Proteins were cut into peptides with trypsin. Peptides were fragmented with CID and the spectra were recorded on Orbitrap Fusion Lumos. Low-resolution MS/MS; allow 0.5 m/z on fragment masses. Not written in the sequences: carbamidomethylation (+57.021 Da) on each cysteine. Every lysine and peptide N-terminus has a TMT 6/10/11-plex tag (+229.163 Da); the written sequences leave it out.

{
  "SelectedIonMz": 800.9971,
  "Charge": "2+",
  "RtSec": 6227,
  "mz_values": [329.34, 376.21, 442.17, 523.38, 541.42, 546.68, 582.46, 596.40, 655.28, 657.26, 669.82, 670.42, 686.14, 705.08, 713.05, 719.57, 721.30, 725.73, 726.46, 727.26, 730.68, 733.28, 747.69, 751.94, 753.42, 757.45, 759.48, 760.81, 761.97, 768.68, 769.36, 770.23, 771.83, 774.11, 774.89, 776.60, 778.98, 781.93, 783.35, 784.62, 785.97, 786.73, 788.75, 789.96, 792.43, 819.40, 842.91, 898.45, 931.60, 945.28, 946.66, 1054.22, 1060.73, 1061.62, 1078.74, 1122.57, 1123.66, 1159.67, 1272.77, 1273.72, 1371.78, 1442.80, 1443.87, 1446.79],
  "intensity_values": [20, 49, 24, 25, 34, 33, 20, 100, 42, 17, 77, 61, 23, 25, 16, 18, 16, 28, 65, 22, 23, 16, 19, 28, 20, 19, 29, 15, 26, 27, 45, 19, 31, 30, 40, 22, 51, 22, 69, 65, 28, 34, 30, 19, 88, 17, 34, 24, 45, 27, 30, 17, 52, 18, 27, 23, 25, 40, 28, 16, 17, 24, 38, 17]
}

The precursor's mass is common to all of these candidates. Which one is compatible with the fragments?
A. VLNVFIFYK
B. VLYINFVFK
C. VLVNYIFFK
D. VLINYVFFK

VLVNYIFFK, labeled C.

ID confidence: 99%
Annotated peaks:
| m/z | ion |
|---|---|
| 376.21 | y1 |
| 670.42 | y3 |
| 783.35 | y4 |
| 946.66 | y5 |
| 1060.73 | y6 |
| 1159.67 | y7 |
| 1272.77 | y8 |
| 329.34 | b1 |
| 442.17 | b2 |
| 541.42 | b3 |
| 655.28 | b4 |
| 931.60 | b6 |
| 1078.74 | b7 |
| 523.38 | y2 or b3-H2O |
| 792.43 | prec-H2O++ |
| 1273.72 | y8 iso1 |